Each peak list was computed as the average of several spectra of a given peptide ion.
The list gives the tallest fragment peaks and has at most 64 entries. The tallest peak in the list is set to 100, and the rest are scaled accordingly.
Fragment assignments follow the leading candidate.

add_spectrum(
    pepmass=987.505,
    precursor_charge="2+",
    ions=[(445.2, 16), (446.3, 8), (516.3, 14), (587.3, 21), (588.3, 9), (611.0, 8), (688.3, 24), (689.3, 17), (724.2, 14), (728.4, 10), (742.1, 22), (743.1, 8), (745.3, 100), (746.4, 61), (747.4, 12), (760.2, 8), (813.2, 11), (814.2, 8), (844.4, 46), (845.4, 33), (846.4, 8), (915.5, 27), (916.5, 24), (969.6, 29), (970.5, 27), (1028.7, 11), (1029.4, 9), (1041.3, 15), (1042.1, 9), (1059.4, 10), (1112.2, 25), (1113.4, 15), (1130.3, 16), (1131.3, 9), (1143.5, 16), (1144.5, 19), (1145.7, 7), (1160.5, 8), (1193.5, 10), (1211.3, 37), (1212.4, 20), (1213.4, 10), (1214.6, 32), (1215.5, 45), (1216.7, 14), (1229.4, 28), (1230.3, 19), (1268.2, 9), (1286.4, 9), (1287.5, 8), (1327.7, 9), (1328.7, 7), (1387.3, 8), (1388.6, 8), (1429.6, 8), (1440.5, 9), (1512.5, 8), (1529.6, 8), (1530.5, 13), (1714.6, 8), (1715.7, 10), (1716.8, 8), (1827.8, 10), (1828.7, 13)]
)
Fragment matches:
ion	m/z
y4+	445.2
y5+ +A	516.3
y6+ +A	587.3
y7+ +T	688.3
y8+ +G	745.3
y9+ +V	844.4
y10+ +A	915.5
y12+ +DL	1143.5
y13+ +A	1214.6
y14+ +I	1327.7
b7+	760.2
b10+ +ADL	1059.4
b11+ +A	1130.3
b12+ +V	1229.4
b13+ +G	1286.4
b16+ +TAA	1529.6
b18+ +GQ	1714.6
b19+ +I	1827.8
y8-NH3+	728.4
b8-H2O+	813.2
b10-H2O+	1041.3
y6+ M+1	588.3
y8+ M+1	746.4
b11+ M+1	1131.3
b12+ M+1	1230.3
b13+ M+1	1287.5
y14+ M+1	1328.7
b18+ M+1	1715.7
b19+ M+1	1828.7
Possible peptides:
1) ETEDATIADLAVGTAAGQIK, probability 99%
PTMs: none
Elemental formula: C83H140N22O33
Calculated monoisotopic mass: 1972.9953 Da
Matched intensity: 52%
Protein's organism: Escherichia coli

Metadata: The analysed material came from Escherichia coli. Which fragmentation method? CID. Low-resolution MS/MS; allow 0.5 m/z on fragment masses.